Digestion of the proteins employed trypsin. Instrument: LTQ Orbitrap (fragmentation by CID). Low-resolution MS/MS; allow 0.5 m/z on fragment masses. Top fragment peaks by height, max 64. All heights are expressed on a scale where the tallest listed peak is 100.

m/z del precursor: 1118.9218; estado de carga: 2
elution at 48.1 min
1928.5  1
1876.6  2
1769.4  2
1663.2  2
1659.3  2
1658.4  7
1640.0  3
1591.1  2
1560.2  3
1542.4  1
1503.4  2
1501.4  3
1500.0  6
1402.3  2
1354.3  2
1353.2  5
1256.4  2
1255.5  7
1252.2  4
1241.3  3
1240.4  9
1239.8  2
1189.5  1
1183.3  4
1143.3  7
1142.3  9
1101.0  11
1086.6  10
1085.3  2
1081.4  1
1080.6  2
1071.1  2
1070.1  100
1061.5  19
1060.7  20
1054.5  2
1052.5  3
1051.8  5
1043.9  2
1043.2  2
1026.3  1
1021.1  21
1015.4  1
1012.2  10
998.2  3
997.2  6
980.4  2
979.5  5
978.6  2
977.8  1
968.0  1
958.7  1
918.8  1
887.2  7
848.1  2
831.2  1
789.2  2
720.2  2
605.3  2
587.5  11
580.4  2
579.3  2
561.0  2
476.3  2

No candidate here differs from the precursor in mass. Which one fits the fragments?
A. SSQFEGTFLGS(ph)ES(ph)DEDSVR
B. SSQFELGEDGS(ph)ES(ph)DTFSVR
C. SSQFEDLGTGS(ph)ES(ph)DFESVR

A, sequence SSQFEGTFLGS(ph)ES(ph)DEDSVR. For the b and y ions, the match counts are 13 for A, 4 for B and 5 for C.

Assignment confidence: very high
Labelled peaks: 579.3 [b5], 605.3 [y5], 789.2 [y7-H3PO4], 887.2 [y7], 979.5 [b9-H2O], 997.2 [b9], 1070.1 [prec-H3PO4(2+)], 1085.3 [y9-H3PO4], 1142.3 [y10-H3PO4], 1143.3 [y10-H3PO4 iso1], 1183.3 [y9], 1240.4 [y10], 1241.3 [y10 iso1], 1252.2 [b12-H3PO4], 1255.5 [y11-H3PO4], 1256.4 [y11-H3PO4 iso1], 1353.2 [y11], 1354.3 [y11 iso1], 1503.4 [y13-H3PO4], 1658.4 [y14], 1659.3 [y14 iso1], 1663.2 [b15-H3PO4]